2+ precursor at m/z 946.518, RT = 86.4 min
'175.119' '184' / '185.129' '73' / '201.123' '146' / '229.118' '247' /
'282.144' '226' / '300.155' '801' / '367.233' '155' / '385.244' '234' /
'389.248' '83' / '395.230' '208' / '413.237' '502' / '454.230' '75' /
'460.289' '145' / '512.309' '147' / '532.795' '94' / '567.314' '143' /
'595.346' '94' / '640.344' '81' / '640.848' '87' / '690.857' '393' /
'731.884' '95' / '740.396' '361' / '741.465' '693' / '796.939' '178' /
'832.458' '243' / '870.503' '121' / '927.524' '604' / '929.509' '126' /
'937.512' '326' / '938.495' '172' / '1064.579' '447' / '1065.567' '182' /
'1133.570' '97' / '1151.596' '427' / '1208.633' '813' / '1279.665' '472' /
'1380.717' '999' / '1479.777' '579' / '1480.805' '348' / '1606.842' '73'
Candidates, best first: {"EVAIVTAGSHGEPLAALTR": "almost certain"}
Chemical formula: C82H138N24O27
Calculated monoisotopic mass: 1891.0163 Da
Bond coverage: 13 of 18
Protein: Ribonuclease J (rnj, A0ABN3ZBL5)
Location: 293-311
Order taken from the database: E1-V2, G8-S9, P13-A15, L17-T18
What each peak is:
ion	m/z
y1 +R	175.12
y3 +LT	389.25
y4 +A	460.29
y7 +PLA	741.47
y8 +E	870.50
y9 +G	927.52
y10 +H	1064.58
y10^2	532.80
y12 +GS	1208.63
y13 +A	1279.67
y13^2	640.34
y14 +T	1380.72
y14^2	690.86
y15 +V	1479.78
y15^2	740.40
y16^2 +I	796.94
y17^2 +A	832.46
b2 +EV	229.12
b3 +A	300.16
b4 +I	413.24
b5 +V	512.31
y15-NH3^2	731.88
b3-H2O	282.14
b4-H2O	395.23
b6-H2O	595.35
b12-H2O	1133.57
a2	201.12
a4	385.24
prec-H2O^2	937.51
AI internal	185.13
y13^2 iso1	640.85

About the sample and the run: Source organism: Bacillus atrophaeus ATCC 9372. Proteins were cut into peptides with trypsin. The data come from Q Exactive HF.